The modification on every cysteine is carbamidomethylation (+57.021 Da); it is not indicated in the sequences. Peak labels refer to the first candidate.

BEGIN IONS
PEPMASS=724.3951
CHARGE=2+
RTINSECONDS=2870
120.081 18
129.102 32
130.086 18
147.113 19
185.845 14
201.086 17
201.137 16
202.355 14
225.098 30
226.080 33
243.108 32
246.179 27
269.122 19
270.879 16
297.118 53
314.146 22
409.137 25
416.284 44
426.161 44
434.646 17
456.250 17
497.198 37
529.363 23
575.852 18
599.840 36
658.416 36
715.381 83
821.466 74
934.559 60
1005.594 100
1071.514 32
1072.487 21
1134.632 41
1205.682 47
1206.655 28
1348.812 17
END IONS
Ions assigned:
  147.113 y1
  246.179 y2
  416.284 y4
  529.363 y5
  658.416 y6
  821.466 y7
  934.559 y8
  1005.594 y9
  1134.632 y10
  1205.682 y11
  243.108 b2
  314.146 b3
  129.102 y1-H2O
  130.086 y1-NH3
  225.098 b2-H2O
  226.080 b2-NH3
  297.118 b3-NH3
  426.161 b4-NH3
  497.198 b5-NH3
  1071.514 b10-H2O
  1072.487 b10-NH3
  715.381 prec-H2O++
  201.086 internal AE
Rank 1: QNAEALYELGIVK, 0.99
PTMs: none | Mass error: +2.6 ppm | Explained intensity: 78% | Bond coverage: 10 of 12 | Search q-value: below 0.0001 | Protein's organism: Caenorhabditis elegans | Order not shown by the fragments: Q1-N2, G10-I11

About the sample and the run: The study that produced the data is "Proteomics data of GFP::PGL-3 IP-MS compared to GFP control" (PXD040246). Sample source (organism): Caenorhabditis elegans. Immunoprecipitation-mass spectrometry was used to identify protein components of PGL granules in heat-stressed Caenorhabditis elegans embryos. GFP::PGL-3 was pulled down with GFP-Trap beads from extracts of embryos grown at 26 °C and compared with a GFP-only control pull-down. Recorded for this sample: material: embryos; treatment: heat stress (26 °C); extract: GFP-Trap immunoprecipitation. Digestion protease: trypsin. Fragmentation by HCD; spectra measured on Orbitrap Exploris 480.